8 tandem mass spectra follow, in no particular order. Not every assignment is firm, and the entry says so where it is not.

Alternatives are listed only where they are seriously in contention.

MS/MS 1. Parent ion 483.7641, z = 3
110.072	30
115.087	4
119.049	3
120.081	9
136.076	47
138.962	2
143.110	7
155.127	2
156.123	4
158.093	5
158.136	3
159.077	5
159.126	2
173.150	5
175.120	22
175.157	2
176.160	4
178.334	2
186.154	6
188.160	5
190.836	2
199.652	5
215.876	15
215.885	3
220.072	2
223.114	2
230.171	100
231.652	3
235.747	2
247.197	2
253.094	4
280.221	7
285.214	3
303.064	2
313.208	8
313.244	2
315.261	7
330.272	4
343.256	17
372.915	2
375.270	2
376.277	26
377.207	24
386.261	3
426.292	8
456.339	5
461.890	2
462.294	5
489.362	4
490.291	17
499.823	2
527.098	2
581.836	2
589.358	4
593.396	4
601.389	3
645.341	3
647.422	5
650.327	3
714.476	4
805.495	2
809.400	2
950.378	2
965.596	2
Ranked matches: unassigned

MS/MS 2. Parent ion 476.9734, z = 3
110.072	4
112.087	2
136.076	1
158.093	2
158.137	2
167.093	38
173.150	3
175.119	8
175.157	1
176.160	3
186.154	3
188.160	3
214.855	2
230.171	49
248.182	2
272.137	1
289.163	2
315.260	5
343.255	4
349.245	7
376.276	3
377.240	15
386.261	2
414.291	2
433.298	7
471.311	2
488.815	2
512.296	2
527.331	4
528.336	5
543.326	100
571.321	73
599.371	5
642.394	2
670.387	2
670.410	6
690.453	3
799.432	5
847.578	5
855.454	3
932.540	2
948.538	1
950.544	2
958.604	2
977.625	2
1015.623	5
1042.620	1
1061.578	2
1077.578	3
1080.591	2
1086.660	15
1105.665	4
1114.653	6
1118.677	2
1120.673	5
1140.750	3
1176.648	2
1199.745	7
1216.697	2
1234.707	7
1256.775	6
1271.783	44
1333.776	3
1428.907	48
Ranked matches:
* (tmt)-LAGGAAIK(tmt)GGR (90%)
Molecular formula: C57[13C]8H115N17[15N]2O16
Species: Homo sapiens
Peaks accounted for: y1+ (175.119) | y3+ (289.163) | y8+ (958.604) | y9+ (1015.623) | y10+ (1086.660) | b1+ (343.255) | b2+ (414.291) | b3+ (471.311) | b4+ (528.336) | b5+ (599.371) | b6+ (670.410) | b8+ (1140.750) | y1-NH3+ (158.093) | y3-NH3+ (272.137) | a1+ (315.260) | p+ (1428.907) | imm. R-NH3 (112.087) | intact tag (230.171)

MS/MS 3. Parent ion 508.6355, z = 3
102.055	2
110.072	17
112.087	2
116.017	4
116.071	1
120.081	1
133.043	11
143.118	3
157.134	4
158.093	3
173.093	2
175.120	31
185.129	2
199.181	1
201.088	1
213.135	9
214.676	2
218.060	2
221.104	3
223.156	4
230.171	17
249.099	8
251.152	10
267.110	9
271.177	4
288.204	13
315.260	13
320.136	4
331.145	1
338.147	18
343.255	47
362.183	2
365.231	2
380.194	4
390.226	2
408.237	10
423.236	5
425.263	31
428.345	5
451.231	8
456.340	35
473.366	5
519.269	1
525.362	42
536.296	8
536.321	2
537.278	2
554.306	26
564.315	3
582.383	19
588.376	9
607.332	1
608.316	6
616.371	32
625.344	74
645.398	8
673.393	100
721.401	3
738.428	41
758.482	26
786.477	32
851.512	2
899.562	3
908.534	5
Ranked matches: no peptide assigned

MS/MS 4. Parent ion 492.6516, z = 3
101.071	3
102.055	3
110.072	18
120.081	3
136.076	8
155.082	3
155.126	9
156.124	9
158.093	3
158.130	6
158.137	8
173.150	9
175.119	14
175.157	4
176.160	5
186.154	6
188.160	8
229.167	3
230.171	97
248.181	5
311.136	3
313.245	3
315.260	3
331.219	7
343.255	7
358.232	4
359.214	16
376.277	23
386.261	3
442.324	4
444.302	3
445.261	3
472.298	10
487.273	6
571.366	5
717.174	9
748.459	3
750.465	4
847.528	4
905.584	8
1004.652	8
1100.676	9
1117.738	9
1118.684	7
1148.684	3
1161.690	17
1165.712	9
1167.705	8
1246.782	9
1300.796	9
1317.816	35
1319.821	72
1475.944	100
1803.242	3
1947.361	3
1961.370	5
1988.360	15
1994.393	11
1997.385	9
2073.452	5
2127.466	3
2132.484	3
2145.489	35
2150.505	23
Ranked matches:
* (tmt)-EIVGK(tmt)DK(tmt) (45%)
Peaks accounted for: y1+ (376.277) | y4+ (905.584) | y5+ (1004.652) | y6+ (1117.738) | b1+ (359.214) | b2+ (472.298) | b3+ (571.366) | b6+ (1100.676) | a1+ (331.219) | a2+ (444.302) | p+ (1475.944) | imm. E (102.055) | intact tag (230.171)

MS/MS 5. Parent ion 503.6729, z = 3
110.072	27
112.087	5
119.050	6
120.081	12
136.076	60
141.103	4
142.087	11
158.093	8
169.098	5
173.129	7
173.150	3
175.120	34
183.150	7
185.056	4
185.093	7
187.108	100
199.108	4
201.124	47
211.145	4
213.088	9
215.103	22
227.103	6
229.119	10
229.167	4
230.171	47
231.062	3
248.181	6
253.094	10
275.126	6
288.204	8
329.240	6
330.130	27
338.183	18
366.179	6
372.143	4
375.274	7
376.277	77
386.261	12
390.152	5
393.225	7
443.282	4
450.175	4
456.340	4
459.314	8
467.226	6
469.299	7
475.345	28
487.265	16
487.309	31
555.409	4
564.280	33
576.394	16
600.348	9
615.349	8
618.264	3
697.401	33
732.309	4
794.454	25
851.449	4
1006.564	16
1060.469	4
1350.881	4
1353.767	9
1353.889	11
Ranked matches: no peptide assigned

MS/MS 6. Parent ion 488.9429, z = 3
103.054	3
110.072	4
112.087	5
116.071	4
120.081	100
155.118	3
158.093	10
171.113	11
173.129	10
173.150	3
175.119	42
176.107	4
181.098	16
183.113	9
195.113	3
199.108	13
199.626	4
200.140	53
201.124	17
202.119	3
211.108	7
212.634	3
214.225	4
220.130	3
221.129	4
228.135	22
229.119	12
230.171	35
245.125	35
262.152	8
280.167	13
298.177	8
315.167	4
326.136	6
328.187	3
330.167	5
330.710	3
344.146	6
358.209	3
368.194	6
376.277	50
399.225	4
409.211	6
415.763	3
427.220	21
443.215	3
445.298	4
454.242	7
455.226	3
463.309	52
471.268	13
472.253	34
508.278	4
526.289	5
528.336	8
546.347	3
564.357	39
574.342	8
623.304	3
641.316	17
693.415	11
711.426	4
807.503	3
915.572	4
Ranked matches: unassigned

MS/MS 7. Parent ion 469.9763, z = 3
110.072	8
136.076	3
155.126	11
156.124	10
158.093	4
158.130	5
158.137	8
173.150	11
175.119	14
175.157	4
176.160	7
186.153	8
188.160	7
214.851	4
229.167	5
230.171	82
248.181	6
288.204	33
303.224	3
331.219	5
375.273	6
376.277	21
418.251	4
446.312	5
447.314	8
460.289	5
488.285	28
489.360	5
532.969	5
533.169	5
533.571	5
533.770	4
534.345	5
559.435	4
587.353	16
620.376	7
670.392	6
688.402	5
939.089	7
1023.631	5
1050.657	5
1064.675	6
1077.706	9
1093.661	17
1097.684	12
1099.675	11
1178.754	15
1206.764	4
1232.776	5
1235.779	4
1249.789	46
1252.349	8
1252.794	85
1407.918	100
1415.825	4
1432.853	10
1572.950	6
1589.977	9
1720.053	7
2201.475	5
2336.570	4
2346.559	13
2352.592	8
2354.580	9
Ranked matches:
* (tmt)-TGSSK(tmt)LK(tmt) (30%)
Peaks accounted for: y1+ (376.277) | y2+ (489.360) | y6+ (1077.706) | b1+ (331.219) | b5++ (460.289) | a1+ (303.224) | p+ (1407.918) | intact tag (230.171)

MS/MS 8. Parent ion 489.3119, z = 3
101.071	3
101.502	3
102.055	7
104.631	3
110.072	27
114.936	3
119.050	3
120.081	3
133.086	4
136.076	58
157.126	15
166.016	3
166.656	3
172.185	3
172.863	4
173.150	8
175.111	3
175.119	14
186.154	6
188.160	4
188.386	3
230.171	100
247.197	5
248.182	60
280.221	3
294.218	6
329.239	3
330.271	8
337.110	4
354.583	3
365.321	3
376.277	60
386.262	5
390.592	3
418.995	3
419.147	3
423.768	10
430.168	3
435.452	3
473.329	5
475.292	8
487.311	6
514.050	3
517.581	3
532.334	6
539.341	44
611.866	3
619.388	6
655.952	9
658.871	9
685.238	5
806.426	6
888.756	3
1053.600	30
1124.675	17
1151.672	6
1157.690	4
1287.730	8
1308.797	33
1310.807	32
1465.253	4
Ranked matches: unknown

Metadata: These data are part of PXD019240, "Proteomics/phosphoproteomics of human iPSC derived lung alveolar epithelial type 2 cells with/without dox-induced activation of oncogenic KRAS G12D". Source species: Homo sapiens. The proteins underwent trypsin digestion. Instrument: Q Exactive HF-X. Peaks come from MaxQuant's processed lists, in which most multiply charged fragments are given as 1+.